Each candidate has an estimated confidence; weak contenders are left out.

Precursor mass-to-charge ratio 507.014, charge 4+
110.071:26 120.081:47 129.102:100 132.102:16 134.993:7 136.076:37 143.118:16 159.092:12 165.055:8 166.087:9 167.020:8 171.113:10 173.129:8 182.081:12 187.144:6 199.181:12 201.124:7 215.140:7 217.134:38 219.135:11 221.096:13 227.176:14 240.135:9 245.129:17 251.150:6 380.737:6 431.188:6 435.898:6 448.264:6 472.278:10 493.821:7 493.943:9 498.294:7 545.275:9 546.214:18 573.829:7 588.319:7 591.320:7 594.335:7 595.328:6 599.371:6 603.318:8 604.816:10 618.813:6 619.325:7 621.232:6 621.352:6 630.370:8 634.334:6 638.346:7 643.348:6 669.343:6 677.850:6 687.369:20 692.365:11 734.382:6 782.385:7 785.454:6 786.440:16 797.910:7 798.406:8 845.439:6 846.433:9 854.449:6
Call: PFADDKRKMPFTEKIMA
P(correct): 99%
Mods: none; Molecular formula: C91H145N23O25S2; Calculated monoisotopic mass: 2024.0223 Da; Intensity explained: 27%; Backbone bonds with an ion: 9 of 16; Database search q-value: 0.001; Source protein: X-ray repair cross-complementing protein 6 (XRCC6, P12956); Location: 438-454; Measured neutral mass: 2024.027 Da; Residues the ladder does not order: P1-F2, A3-D4, K6-M9, P10-F11, M16-A17
Peak annotations: 120.081 [Imm-F]; 217.134 [a2+]; 221.096 [y2+]; 245.129 [b2+]; 431.188 [b4+]; 472.278 [TEKI internal]; 493.943 [y12+++]; 545.275 [b9++]; 546.214 [b5+]; 591.320 [y5+]; 603.318 [PFTEK internal]; 692.365 [y6+]; 782.385 [b13++]; 846.433 [b14++]

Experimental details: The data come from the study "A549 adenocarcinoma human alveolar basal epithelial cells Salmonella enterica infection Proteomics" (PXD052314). Organisms in this study: Escherichia coli and Homo sapiens. There was no protease digestion in this experiment. Instrument used: Orbitrap Exploris 480. Fragmentation used: HCD.